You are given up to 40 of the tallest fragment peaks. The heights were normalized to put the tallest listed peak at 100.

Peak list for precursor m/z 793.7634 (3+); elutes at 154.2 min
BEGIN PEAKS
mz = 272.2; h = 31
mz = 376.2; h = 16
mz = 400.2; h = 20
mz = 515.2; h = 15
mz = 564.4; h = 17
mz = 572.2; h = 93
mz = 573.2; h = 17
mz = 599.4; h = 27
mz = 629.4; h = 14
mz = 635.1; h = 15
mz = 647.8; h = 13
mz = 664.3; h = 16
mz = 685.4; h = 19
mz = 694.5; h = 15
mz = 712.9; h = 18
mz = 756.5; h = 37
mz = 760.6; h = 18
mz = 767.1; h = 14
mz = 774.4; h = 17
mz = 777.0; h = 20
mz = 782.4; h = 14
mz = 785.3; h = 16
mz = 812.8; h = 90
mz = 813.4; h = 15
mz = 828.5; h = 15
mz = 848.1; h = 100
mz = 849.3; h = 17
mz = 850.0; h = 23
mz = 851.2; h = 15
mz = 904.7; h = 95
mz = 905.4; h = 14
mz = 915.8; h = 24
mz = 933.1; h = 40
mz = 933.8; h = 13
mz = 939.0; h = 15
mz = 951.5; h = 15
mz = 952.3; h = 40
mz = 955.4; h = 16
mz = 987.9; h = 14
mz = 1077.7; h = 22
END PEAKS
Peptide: [TMT6plex]-ETYEVLLSFIQAALGDQPR (0.99)
Modified residues: a TMT 6/10/11-plex tag on the N-terminus
Calculated mass: 2378.2685 Da
Precursor mass error: -0.0 ppm
Organism: Homo sapiens
Explained peaks:
BEGIN PEAKS
mz = 272.2; h = 31; label = y2
mz = 376.2; h = 16; label = n/a
mz = 400.2; h = 20; label = y3
mz = 515.2; h = 15; label = y4
mz = 564.4; h = 17; label = n/a
mz = 572.2; h = 93; label = y5
mz = 573.2; h = 17; label = y5 M+1
mz = 599.4; h = 27; label = y11-H2O^2
mz = 629.4; h = 14; label = n/a
mz = 635.1; h = 15; label = n/a
mz = 647.8; h = 13; label = n/a
mz = 664.3; h = 16; label = n/a
mz = 685.4; h = 19; label = y6
mz = 694.5; h = 15; label = n/a
mz = 712.9; h = 18; label = b10^2
mz = 756.5; h = 37; label = y7
mz = 760.6; h = 18; label = n/a
mz = 767.1; h = 14; label = n/a
mz = 774.4; h = 17; label = n/a
mz = 777.0; h = 20; label = b11^2
mz = 782.4; h = 14; label = n/a
mz = 785.3; h = 16; label = n/a
mz = 812.8; h = 90; label = b12^2
mz = 813.4; h = 15; label = n/a
mz = 828.5; h = 15; label = n/a
mz = 848.1; h = 100; label = b13^2
mz = 849.3; h = 17; label = n/a
mz = 850.0; h = 23; label = n/a
mz = 851.2; h = 15; label = n/a
mz = 904.7; h = 95; label = b14^2
mz = 905.4; h = 14; label = n/a
mz = 915.8; h = 24; label = n/a
mz = 933.1; h = 40; label = b15^2
mz = 933.8; h = 13; label = n/a
mz = 939.0; h = 15; label = n/a
mz = 951.5; h = 15; label = y17-H2O^2
mz = 952.3; h = 40; label = n/a
mz = 955.4; h = 16; label = y9
mz = 987.9; h = 14; label = n/a
mz = 1077.7; h = 22; label = b7
END PEAKS

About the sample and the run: Sample organism: Homo sapiens. Enzymatic digestion was performed using trypsin. How were the spectra acquired? On Orbitrap Fusion, using CID. Low-resolution MS/MS; allow 0.5 m/z on fragment masses.